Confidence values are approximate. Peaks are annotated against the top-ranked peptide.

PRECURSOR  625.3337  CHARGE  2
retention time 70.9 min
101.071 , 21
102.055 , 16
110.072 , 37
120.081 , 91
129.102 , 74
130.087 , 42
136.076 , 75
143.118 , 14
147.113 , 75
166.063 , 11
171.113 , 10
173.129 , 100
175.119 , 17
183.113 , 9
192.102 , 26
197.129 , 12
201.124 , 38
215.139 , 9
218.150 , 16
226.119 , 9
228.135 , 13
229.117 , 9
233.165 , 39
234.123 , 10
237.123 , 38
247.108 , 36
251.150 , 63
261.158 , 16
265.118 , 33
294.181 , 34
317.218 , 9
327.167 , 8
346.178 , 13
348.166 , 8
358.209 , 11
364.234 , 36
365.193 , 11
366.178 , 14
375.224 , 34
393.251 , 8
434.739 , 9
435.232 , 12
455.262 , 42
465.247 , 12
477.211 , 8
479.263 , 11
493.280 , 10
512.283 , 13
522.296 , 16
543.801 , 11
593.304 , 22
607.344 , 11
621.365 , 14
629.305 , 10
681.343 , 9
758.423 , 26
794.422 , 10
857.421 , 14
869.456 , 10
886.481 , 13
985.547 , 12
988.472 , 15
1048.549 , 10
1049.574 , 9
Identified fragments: 173.13 -> int(TV-CO); 120.08 -> Imm-F; 136.08 -> Imm-Y; 147.11 -> y1; 129.10 -> y1-H2O; 130.09 -> y1-NH3; 237.12 -> a2; 201.12 -> int(TV); 110.07 -> Imm-H; 247.11 -> b2-H2O; 294.18 -> y2; 265.12 -> b2; 758.42 -> y6; 101.07 -> Imm-Q; 522.30 -> y4; 102.06 -> Imm-E; 366.18 -> int(HVE); 621.37 -> y5; 857.42 -> b7; 886.48 -> y7; 228.14 -> int(VQ); 346.18 -> b3-H2O; 435.23 -> y7-NH3^2; 985.55 -> y8; 465.25 -> int(HVEV); 365.19 -> int(VQH); 543.80 -> y9^2; 629.31 -> b5; 869.46 -> y7-NH3; 493.28 -> y8^2; 434.74 -> y7-H2O^2; 229.12 -> int(VE); 183.11 -> int(TV-H2O); 393.25 -> y3; 348.17 -> int(HVE-H2O)
Peptide matches:
  YTVQHVEVFK 99%
Molecular formula: C59H88N14O16 | Precursor error: +2.1 ppm | From protein: Putative metalloproteinase inhibitor tag-225 (tag-225, Q21265) | Taxon: Caenorhabditis elegans | Neutral mass: 1248.653 Da | Order taken from the database: none

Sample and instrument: Organisms in this study: Caenorhabditis elegans and Homo sapiens. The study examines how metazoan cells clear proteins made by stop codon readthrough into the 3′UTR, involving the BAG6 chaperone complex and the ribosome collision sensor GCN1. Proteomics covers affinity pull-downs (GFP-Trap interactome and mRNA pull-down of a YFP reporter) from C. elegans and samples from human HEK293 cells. Proteolysis: trypsin. The mass spectrometer used was Q Exactive HF, with HCD as the fragmentation method.